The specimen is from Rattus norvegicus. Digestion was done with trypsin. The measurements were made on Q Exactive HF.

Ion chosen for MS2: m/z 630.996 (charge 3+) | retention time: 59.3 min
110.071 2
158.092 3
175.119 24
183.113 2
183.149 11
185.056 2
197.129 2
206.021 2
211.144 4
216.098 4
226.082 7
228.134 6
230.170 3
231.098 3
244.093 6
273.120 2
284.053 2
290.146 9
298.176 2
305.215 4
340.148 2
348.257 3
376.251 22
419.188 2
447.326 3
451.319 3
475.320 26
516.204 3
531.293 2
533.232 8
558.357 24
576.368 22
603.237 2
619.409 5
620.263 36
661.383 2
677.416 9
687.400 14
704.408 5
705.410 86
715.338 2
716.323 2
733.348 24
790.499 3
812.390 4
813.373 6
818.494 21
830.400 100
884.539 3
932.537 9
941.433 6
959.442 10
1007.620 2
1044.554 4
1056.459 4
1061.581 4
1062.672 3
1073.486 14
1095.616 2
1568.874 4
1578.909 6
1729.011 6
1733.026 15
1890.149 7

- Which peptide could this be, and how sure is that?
  (tmtpro)-AVTELNEPLSNEDR
Match probability: 0.99

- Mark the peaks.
  y1 = 175.119 | y2 = 290.146 | y3 = 419.188 | y4 = 533.232 | y5 = 620.263 | y6 = 733.348 | y7 = 830.400 | y8 = 959.442 | y9 = 1073.486 | b1 = 376.251 | b2 = 475.320 | b3 = 576.368 | b4 = 705.410 | b5 = 818.494 | b6 = 932.537 | b7 = 1061.581 | y1-NH3 = 158.092 | y2-NH3 = 273.120 | y4-NH3 = 516.204 | y5-NH3 = 603.237 | y6-H2O = 715.338 | y6-NH3 = 716.323 | y7-H2O = 812.390 | y7-NH3 = 813.373 | y8-H2O = 941.433 | y9-NH3 = 1056.459 | b3-H2O = 558.357 | b4-H2O = 687.400 | b7-NH3 = 1044.554 | a1 = 348.257 | a2 = 447.326 | a4 = 677.416 | a5 = 790.499 | int PL-CO = 183.149 | int PL = 211.144 | int NE-CO = 216.098 | int NE-H2O = 226.082 | int LN = 228.134 | int TE = 231.098 | int NE = 244.093 | int PLS = 298.176 | tag ion = 305.215

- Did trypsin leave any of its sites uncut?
  No missed cleavages.

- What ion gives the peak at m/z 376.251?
  The peak at m/z 376.251 comes from b1, that is, the first residue (A), charge 1+.